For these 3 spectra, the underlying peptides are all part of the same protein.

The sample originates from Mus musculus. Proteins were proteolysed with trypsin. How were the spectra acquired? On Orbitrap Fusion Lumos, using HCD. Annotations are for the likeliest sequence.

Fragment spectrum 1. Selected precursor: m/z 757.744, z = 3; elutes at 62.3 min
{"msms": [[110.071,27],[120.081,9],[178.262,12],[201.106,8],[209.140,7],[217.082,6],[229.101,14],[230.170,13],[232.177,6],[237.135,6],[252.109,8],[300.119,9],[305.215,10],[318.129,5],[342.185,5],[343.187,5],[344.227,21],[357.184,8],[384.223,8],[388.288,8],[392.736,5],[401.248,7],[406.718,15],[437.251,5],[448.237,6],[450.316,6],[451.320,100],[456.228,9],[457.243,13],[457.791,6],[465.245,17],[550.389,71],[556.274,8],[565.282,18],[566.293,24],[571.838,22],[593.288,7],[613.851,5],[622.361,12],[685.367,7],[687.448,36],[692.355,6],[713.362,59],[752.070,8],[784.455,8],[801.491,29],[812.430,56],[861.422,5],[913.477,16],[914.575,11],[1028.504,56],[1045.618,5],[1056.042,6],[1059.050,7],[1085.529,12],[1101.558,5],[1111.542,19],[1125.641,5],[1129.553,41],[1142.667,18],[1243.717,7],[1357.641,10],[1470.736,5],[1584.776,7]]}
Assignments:
- 451.320: y(1) +K[TMTpro]
- 550.389: y(2) +V
- 687.448: y(3) +H
- 344.227: y(3)^2
- 801.491: y(4) +N
- 401.248: y(4)^2
- 914.575: y(5) +L
- 457.791: y(5)^2
- 1045.618: y(6) +M
- 1142.667: y(7) +P
- 571.838: y(7)^2
- 1243.717: y(8) +T
- 622.361: y(8)^2
- 465.245: b(1) +[TMTpro]-C[Carbamidomethyl]
- 566.293: b(2) +T
- 713.362: b(3) +F
- 812.430: b(4) +V
- 913.477: b(5) +T
- 1028.504: b(6) +D
- 1129.553: b(7) +T
- 1357.641: b(9) +PM
- 1470.736: b(10) +L
- 1584.776: b(11) +N
- 861.422: b(12)^2 +H
- 392.736: y(4)-17^2
- 1125.641: y(7)-17
- 613.851: y(8)-17^2
- 1111.542: b(7)-18
- 437.251: a(1)
- 685.367: a(3)
- 1101.558: a(7)
- 752.070: precursor-17^3
- 201.106: PM-28 internal
- 209.140: HV-28 internal
- 217.082: TD internal
- 229.101: PM internal
- 237.135: HV internal
- 252.109: NH internal
- 300.119: TDT-18 internal
- 318.129: TDT internal
- 342.185: PML internal
- 456.228: PMLN internal
- 593.288: PMLNH internal
- 692.355: PMLNHV internal
- 110.071: imm(H)
- 120.081: imm(F)
- 305.215: cleaved tag
Assignment: [TMTpro]-C[Carbamidomethyl]TFVTDTPMLNHVK[TMTpro], 0.99

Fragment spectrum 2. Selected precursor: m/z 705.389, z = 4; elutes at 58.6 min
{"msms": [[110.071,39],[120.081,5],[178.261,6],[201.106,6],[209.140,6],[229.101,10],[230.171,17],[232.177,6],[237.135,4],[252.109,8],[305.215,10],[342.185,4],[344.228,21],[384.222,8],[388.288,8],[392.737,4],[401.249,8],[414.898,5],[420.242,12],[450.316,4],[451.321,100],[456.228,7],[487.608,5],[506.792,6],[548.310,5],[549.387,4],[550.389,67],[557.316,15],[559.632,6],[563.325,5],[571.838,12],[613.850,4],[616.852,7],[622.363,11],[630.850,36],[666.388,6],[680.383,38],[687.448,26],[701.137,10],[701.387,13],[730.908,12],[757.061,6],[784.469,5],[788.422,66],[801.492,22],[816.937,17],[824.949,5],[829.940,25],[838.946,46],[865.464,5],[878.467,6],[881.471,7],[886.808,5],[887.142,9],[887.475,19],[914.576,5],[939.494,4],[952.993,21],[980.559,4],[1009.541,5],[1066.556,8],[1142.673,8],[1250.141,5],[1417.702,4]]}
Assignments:
- 451.321: y(1) +K[TMTpro]
- 550.389: y(2) +V
- 687.448: y(3) +H
- 344.228: y(3)^2
- 801.492: y(4) +N
- 401.249: y(4)^2
- 914.576: y(5) +L
- 1142.673: y(7) +PM
- 571.838: y(7)^2
- 622.363: y(8)^2 +T
- 420.242: b(1) +[TMTpro]-D
- 506.792: b(3)^2 +K[TMTpro]C[Carbamidomethyl]
- 557.316: b(4)^2 +T
- 630.850: b(5)^2 +F
- 680.383: b(6)^2 +V
- 730.908: b(7)^2 +T
- 788.422: b(8)^2 +D
- 838.946: b(9)^2 +T
- 887.475: b(10)^2 +P
- 952.993: b(11)^2 +M
- 1009.541: b(12)^2 +L
- 1066.556: b(13)^2 +N
- 757.061: b(14)^3 +H
- 784.469: y(4)-17
- 392.737: y(4)-17^2
- 563.325: y(7)-17^2
- 613.850: y(8)-17^2
- 548.310: b(4)-18^2
- 829.940: b(9)-18^2
- 878.467: b(10)-18^2
- 701.137: precursor-17^4
- 201.106: PM-28 internal
- 209.140: HV-28 internal
- 229.101: PM internal
- 237.135: HV internal
- 252.109: NH internal
- 342.185: PML internal
- 456.228: PMLN internal
- 110.071: imm(H)
- 120.081: imm(F)
- 305.215: cleaved tag
- 701.387: precursor-17^4 M+1
Assignment: [TMTpro]-DK[TMTpro]C[Carbamidomethyl]TFVTDTPMLNHVK[TMTpro], 0.99

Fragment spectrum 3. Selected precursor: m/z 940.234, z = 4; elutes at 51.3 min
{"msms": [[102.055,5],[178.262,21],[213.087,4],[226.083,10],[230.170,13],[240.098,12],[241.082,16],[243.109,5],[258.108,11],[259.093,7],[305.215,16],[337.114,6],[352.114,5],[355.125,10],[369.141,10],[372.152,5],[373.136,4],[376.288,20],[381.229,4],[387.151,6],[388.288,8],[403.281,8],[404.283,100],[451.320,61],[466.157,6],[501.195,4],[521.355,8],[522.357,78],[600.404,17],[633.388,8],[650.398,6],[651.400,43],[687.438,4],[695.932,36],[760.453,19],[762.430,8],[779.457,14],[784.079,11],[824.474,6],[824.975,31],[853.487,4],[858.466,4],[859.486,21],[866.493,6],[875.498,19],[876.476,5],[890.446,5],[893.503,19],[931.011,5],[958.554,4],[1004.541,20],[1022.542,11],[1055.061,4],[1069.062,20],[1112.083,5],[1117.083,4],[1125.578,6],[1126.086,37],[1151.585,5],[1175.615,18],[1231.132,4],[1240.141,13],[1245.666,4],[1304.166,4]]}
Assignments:
- 451.320: y(1) +K[TMTpro]
- 522.357: y(2) +A
- 651.400: y(3) +E
- 779.457: y(4) +Q
- 893.503: y(5) +N
- 1022.542: y(6) +E
- 1151.585: y(7) +E
- 404.283: b(1) +[TMTpro]-V
- 600.404: b(3) +PV
- 687.438: b(4) +S
- 859.486: b(6) +GD
- 958.554: b(7) +V
- 695.932: b(8)^2 +K[TMTpro]
- 760.453: b(9)^2 +E
- 824.975: b(10)^2 +E
- 875.498: b(11)^2 +T
- 1004.541: b(13)^2 +EE
- 1069.062: b(14)^2 +E
- 1126.086: b(15)^2 +N
- 1175.615: b(16)^2 +V
- 1240.141: b(17)^2 +E
- 1304.166: b(18)^2 +Q
- 633.388: y(3)-18
- 762.430: y(4)-17
- 381.229: y(4)-18^2
- 876.476: y(5)-17
- 866.493: b(11)-18^2
- 931.011: b(12)-18^2
- 1117.083: b(15)-18^2
- 1231.132: b(17)-18^2
- 376.288: a(1)
- 240.098: EQ-18 internal
- 241.082: EE-18 internal
- 243.109: NQ internal
- 258.108: EQ internal
- 259.093: EE internal
- 355.125: EEN-18 internal
- 369.141: EQE-18 internal
- 372.152: ENQ internal
- 373.136: EEN internal
- 387.151: EQE internal
- 501.195: QEEN internal
- 102.055: imm(E)
- 305.215: cleaved tag
Assignment: [TMTpro]-VPVSGDVK[TMTpro]EETEEENVEQEENQEAK[TMTpro], 0.99

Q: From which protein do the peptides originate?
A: Nebulette (Nebl, Q0II04).

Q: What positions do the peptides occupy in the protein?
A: VPVSGDVKEETEEENVEQEENQEAK (3-27), DKCTFVTDTPMLNHVK (63-78), CTFVTDTPMLNHVK (65-78).

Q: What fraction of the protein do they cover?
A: 41/452 residues (9%).